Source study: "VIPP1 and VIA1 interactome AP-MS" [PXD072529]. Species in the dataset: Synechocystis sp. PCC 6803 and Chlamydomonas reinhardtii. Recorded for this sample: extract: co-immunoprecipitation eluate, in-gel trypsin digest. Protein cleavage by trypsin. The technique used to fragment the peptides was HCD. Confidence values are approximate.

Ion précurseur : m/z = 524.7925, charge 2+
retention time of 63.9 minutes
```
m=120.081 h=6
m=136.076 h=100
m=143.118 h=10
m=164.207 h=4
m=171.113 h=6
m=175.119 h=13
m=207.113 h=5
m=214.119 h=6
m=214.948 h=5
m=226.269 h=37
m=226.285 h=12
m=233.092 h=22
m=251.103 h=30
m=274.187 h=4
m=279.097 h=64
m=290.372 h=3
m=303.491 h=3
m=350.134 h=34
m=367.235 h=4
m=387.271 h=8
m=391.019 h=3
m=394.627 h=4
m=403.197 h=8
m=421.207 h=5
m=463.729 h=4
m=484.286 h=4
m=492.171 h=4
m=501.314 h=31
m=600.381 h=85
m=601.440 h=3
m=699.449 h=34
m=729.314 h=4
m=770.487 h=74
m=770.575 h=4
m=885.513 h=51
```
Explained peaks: 136.076 imm. Y | 600.381 y5 | 770.487 y7 | 279.097 b2 | 885.513 y8 | 350.134 b3 | 699.449 y6 | 501.314 y4 | 251.103 a2 | 175.119 y1 | 143.118 int AV-CO | 387.271 y3 | 214.119 int VN | 171.113 int AV | 484.286 y4-NH3 | 274.187 y2
Peptide: YDAVVNIVR
Reliability: 99%
Modified residues: none
Calculated monoisotopic mass: 1047.5713 Da
Protein: Coatomer subunit alpha (CHLRE_13g565850v5, A0A2K3CZA0)
Location: 611-619
Protein's organism: Chlamydomonas reinhardtii
Measured neutral mass: 1047.570 Da
Residues whose order the peaks leave open: none